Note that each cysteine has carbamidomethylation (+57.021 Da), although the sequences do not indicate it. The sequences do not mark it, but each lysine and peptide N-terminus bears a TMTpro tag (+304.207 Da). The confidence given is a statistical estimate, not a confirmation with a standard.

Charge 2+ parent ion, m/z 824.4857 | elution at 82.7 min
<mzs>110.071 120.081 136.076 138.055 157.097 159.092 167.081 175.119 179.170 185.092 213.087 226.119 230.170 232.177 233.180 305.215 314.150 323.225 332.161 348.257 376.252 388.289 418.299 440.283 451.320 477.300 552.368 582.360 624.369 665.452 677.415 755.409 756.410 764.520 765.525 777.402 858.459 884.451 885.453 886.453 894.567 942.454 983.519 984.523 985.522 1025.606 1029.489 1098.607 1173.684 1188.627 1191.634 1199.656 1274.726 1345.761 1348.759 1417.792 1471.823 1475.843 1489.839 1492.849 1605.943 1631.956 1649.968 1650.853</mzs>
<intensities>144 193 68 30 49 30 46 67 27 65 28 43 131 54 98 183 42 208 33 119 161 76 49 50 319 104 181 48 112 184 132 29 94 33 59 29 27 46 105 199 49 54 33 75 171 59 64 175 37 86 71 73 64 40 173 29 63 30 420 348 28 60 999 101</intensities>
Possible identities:
1. ATFMEVLTK - 99%
Precursor mass error: +0.4 ppm
Matched intensity: 24%
Backbone bonds with an ion: 8 of 8
Interpreted peaks: 451.320 y1; 120.081 imm(F); 665.452 y3; 305.215 tag ion; 552.368 y2; 376.252 b1; 348.257 a1; 624.369 b3; 477.300 b2; 884.451 b5; 764.520 y4; 983.519 b6; 755.409 b4

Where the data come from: Species: Rattus norvegicus. Sample conditions: material: hippocampus; time: aged (70 weeks old at start); tmt mix: ethanol gavage and water gavage rats; fraction: 16. The enzyme used for digestion was trypsin. The mass spectrometer was Q Exactive HF.